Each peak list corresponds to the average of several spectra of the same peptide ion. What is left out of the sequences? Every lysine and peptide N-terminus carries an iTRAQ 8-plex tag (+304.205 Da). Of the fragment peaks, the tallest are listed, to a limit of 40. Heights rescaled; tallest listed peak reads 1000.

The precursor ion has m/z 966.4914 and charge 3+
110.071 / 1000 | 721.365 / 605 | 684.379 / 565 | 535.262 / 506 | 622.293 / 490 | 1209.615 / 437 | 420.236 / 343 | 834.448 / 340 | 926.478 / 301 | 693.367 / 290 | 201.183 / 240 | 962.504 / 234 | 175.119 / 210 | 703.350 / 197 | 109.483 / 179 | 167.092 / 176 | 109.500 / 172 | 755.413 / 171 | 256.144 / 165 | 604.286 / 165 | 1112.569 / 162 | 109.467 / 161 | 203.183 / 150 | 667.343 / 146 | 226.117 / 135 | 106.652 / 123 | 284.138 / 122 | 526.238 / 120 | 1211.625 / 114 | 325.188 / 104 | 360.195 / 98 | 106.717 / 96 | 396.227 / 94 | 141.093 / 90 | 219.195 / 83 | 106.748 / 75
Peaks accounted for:
y1 175.12
y3 360.20
y7 684.38
y8 755.41
y10 926.48
y11 1112.57
y12 1209.62
b1 420.24
b2 535.26
b3 622.29
b4 721.37
b5 834.45
b6 962.50
y7-NH3 667.34
b3-H2O 604.29
b4-H2O 703.35
a4 693.37
int(APG) 226.12
int(PW-CO) 256.14
int(PW) 284.14
int(PGAV) 325.19
int(PGAVA) 396.23
int(PWGNA) 526.24
H immonium 110.07
Proposed peptides:
* DDSVLQFGGGTLGHPWGNAPGAVANR (prob. 0.99)
Modifications: only the fixed ones; Calculated mass: 2896.4523 Da; Source protein: Ribulose bisphosphate carboxylase large chain (rbcL, O03042); Location: 396-421; Taxon: Arabidopsis thaliana; Residues whose order the peaks leave open: F7-H14, G17-N18, P20-V23, A24-N25

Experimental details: The sample was prepared from Arabidopsis thaliana. The experiment used HCD for fragmentation.